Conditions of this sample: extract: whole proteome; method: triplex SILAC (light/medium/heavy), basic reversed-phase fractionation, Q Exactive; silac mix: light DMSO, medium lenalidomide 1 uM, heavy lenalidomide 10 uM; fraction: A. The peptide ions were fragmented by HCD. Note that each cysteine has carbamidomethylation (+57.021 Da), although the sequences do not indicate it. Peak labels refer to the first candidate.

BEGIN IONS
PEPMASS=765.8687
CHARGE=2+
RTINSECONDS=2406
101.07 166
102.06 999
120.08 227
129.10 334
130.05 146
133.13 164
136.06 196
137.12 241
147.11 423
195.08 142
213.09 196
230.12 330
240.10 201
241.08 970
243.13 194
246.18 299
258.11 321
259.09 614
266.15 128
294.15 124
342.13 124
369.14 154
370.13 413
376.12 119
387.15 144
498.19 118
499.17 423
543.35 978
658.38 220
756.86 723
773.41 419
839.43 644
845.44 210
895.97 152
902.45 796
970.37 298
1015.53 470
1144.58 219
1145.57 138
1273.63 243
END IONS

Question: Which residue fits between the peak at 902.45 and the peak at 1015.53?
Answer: Between the peaks lies a gap of 113.08, matching leucine or isoleucine (L/I), for which the residue mass is 113.08.

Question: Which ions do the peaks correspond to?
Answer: 147.11: y1, 246.18: y2, 543.35: y5, 658.38: y6, 773.41: y7, 902.45: y8, 1015.53: y9, 1144.58: y10, 1273.63: y11, 258.11: b2, 387.15: b3, 129.10: y1-H2O, 240.10: b2-H2O, 241.08: b2-NH3, 369.14: b3-H2O, 370.13: b3-NH3, 498.19: b4-H2O, 499.17: b4-NH3, 970.37: b8-H2O, 101.07: a1, 230.12: a2, 756.86: precursor-H2O^2, 213.09: internal DP, 243.13: internal EL, 259.09: internal EE, 102.06: immonium E

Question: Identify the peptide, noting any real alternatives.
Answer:
- QEEELEDDPTVVK (confidence 0.99)

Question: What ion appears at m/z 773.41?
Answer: The ion at m/z 773.41 is y7, corresponding to the last 7 residues (DDPTVVK), charge 1+.

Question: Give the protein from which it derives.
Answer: Mitochondrial transcription rescue factor 1 (MTRES1, Q9P0P8), residues 118 to 130.